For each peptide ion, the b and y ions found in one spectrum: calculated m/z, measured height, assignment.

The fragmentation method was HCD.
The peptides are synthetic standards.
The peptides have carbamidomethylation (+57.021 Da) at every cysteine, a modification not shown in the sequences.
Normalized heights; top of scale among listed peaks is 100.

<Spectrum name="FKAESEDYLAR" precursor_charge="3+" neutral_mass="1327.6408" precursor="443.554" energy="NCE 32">
<mzs>175.119 180.124 246.156 261.655 276.171 282.145 346.666 347.208 359.240 404.180 476.250 522.303 527.246 563.282 591.293 637.330 692.325 766.373 807.352 853.405 970.415</mzs>
<intensities>35 3 81 4 14 2 2 6 100 2 6 51 2 6 2 36 3 2 13 2 1</intensities>
<annotation>"y(1)" "y(3)++" "y(2)" "y(4)++" "b(2)" "b(5)++" "b(6)++" "b(3)" "y(3)" "b(7)++" "b(4)" "y(4)" "y(9)++" "b(5)" "y(10)++" "y(5)" "b(6)" "y(6)" "b(7)" "y(7)" "b(8)"</annotation>
</Spectrum>

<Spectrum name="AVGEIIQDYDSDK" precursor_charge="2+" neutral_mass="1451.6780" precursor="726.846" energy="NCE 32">
<mzs>147.113 171.113 228.134 262.140 349.172 357.177 464.199 470.261 492.219 548.761 583.345 627.262 742.289 870.348 983.432 1096.516 1225.558 1282.580</mzs>
<intensities>6 45 24 6 23 44 20 15 3 1 1 34 43 57 100 51 7 70</intensities>
<annotation>"y(1)" "b(2)" "b(3)" "y(2)" "y(3)" "b(4)" "y(4)" "b(5)" "y(8)++" "y(9)++" "b(6)" "y(5)" "y(6)" "y(7)" "y(8)" "y(9)" "y(10)" "y(11)"</annotation>
</Spectrum>

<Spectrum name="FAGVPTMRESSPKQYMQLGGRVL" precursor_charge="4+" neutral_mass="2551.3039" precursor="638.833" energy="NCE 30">
<mzs>132.102 219.113 231.170 276.134 375.203 444.293 501.314 582.813 614.398 694.359 695.387 726.710 742.457 758.882 759.733 778.740 782.419 802.419 840.414 860.445 873.497 1036.561 1089.562 1164.619</mzs>
<intensities>9 36 2 47 7 3 32 3 21 1 6 100 21 2 4 58 3 24 2 2 15 14 11 7</intensities>
<annotation>"y(1)" "b(2)" "y(2)" "b(3)" "b(4)" "y(4)" "y(5)" "y(10)++" "y(6)" "y(18)+++" "y(12)++" "y(19)+++" "y(7)" "b(14)++" "y(20)+++" "y(21)+++" "y(14)++" "y(22)+++" "b(15)++" "b(8)" "y(8)" "y(9)" "y(19)++" "y(10)"</annotation>
</Spectrum>

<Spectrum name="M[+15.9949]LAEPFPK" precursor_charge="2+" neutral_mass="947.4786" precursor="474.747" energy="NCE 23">
<mzs>147.113 244.166 261.127 332.164 391.234 461.206 488.287 617.329 688.366 705.328 801.451</mzs>
<intensities>2 23 39 14 2 12 33 21 100 7 13</intensities>
<annotation>"y(1)" "y(2)" "b(2)" "b(3)" "y(3)" "b(4)" "y(4)" "y(5)" "y(6)" "b(6)" "y(7)"</annotation>
</Spectrum>

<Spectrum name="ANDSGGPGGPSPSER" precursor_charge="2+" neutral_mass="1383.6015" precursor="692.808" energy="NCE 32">
<mzs>175.119 186.087 301.114 304.162 365.180 388.146 391.194 442.217 445.168 470.728 488.246 499.239 502.189 542.755 575.278 600.268 656.263 657.289 672.331 713.285 729.353 786.374 883.427 897.370 940.448 997.470 1084.502 1199.529</mzs>
<intensities>12 22 22 4 1 8 4 51 4 16 43 4 9 4 7 4 3 3 63 5 41 24 100 3 41 54 29 20</intensities>
<annotation>"y(1)" "b(2)" "b(3)" "y(2)" "y(7)++" "b(4)" "y(3)" "y(9)++" "b(5)" "y(10)++" "y(4)" "y(11)++" "b(6)" "y(12)++" "y(5)" "y(13)++" "b(8)" "y(14)++" "y(6)" "b(9)" "y(7)" "y(8)" "y(9)" "b(11)" "y(10)" "y(11)" "y(12)" "y(13)"</annotation>
</Spectrum>

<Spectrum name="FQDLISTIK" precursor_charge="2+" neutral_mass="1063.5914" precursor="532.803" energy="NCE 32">
<mzs>147.113 260.197 276.134 361.245 391.161 448.277 459.269 504.245 561.361 674.445 789.472 917.530</mzs>
<intensities>18 13 38 14 19 41 1 5 25 16 100 11</intensities>
<annotation>"y(1)" "y(2)" "b(2)" "y(3)" "b(3)" "y(4)" "y(8)++" "b(4)" "y(5)" "y(6)" "y(7)" "y(8)"</annotation>
</Spectrum>

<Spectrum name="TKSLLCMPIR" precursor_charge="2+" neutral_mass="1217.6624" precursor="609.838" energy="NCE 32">
<mzs>175.119 230.150 317.182 385.256 430.266 516.296 543.350 559.315 676.327 789.411 834.421 902.495 989.527</mzs>
<intensities>7 26 8 7 4 8 3 10 29 29 1 23 100</intensities>
<annotation>"y(1)" "b(2)" "b(3)" "y(3)" "b(4)" "y(4)" "b(5)" "y(9)++" "y(5)" "y(6)" "b(7)" "y(7)" "y(8)"</annotation>
</Spectrum>